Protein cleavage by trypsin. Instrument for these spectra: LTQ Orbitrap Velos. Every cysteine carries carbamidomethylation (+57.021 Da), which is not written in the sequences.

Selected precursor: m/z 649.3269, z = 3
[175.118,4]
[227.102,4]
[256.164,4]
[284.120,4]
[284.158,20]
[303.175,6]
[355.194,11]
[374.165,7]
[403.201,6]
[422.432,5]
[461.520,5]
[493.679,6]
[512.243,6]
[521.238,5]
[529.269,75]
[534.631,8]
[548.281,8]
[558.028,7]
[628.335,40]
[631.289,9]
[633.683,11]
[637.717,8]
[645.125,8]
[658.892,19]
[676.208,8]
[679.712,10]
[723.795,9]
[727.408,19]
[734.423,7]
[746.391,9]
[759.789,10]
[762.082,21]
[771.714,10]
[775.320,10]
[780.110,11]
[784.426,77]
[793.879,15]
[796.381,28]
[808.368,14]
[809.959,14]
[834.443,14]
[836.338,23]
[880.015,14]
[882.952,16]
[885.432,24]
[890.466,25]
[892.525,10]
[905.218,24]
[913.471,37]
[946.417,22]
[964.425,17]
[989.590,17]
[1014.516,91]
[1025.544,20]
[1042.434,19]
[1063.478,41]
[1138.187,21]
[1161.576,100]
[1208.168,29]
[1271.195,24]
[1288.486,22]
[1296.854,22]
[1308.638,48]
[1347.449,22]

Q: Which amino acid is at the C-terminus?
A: It is arginine (R).

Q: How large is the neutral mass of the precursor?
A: 1944.959 Da [(m/z − 1.00728) × 3].

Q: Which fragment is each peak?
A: 175.118: y1 +R; 303.175: y2 +Q; 529.269: y4 +PE; 628.335: y5 +V; 727.408: y6 +V; 784.426: y7 +G; 913.471: y8 +E; 1014.516: y9 +T; 1161.576: y10 +F; 1308.638: y11 +F; 796.381: y14^2+ +GPE; 284.158: b3 +(+42.01)-GAL; 355.194: b4 +A; 512.243: y4-17; 256.164: a3; 227.102: int(PE); 284.120: int(GPE); 374.165: int(PEF); 521.238: int(PEFF)

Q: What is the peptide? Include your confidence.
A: (+42.01)-GALAGPEFFTEGVVPEQR
Estimated confidence: 99%

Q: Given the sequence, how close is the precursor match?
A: The deviation from the calculated m/z of 649.3267 is +0.4 ppm.

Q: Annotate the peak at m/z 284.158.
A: At m/z 284.158 the ion is b3, which denotes the first 3 residues (GAL), charge 1+.

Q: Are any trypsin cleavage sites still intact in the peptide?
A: The peptide contains none.